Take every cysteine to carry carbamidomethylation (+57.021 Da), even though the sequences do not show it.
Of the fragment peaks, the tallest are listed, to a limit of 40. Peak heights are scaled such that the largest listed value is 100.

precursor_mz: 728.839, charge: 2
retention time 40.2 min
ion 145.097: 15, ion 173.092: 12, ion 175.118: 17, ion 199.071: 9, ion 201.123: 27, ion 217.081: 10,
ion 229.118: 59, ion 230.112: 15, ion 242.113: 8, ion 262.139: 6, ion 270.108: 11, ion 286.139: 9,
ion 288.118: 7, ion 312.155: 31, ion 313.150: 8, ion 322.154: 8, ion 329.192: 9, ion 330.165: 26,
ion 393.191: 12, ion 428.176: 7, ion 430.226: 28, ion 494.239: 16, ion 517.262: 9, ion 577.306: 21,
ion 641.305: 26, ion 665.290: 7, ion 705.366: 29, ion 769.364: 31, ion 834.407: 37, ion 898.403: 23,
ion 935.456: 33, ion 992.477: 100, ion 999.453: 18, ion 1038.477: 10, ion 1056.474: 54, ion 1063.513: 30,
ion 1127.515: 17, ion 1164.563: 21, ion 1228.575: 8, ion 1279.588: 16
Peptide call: LDTAGTEQFTAM(ox)R
ID confidence: 0.99
Elemental formula: C60H97N17O23S
Precursor neutral mass: 1455.663 Da
Fragment matches:
ion 145.097: 15 "internal-TA-CO", ion 173.092: 12 "internal-TA", ion 175.118: 17 "y_1", ion 199.071: 9 "internal-DT-H2O", ion 201.123: 27 "a_2", ion 217.081: 10 "internal-DT",
ion 229.118: 59 "b_2", ion 230.112: 15 "internal-TAG", ion 242.113: 8 "unassigned", ion 262.139: 6 "unassigned", ion 270.108: 11 "internal-DTA-H2O", ion 286.139: 9 "unassigned",
ion 288.118: 7 "internal-DTA", ion 312.155: 31 "b_3-H2O", ion 313.150: 8 "unassigned", ion 322.154: 8 "y_2", ion 329.192: 9 "y_3-CH4SO", ion 330.165: 26 "b_3",
ion 393.191: 12 "y_3", ion 428.176: 7 "unassigned", ion 430.226: 28 "unassigned", ion 494.239: 16 "y_4", ion 517.262: 9 "unassigned", ion 577.306: 21 "y_5-CH4SO",
ion 641.305: 26 "y_5", ion 665.290: 7 "unassigned", ion 705.366: 29 "y_6-CH4SO", ion 769.364: 31 "y_6", ion 834.407: 37 "y_7-CH4SO", ion 898.403: 23 "y_7",
ion 935.456: 33 "y_8-CH4SO", ion 992.477: 100 "y_9-CH4SO", ion 999.453: 18 "y_8", ion 1038.477: 10 "unassigned", ion 1056.474: 54 "y_9", ion 1063.513: 30 "y_10-CH4SO",
ion 1127.515: 17 "y_10", ion 1164.563: 21 "y_11-CH4SO", ion 1228.575: 8 "unassigned", ion 1279.588: 16 "y_12-CH4SO"

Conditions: The sample is from Homo sapiens. Recorded for this sample: clinical group: histologically normal; time: adult; material: platelets; extract: SDS-PAGE gel protein fractionation; method: gel fractionation, LTQ Orbitrap Elite; fraction: 21. The fragments were produced by HCD.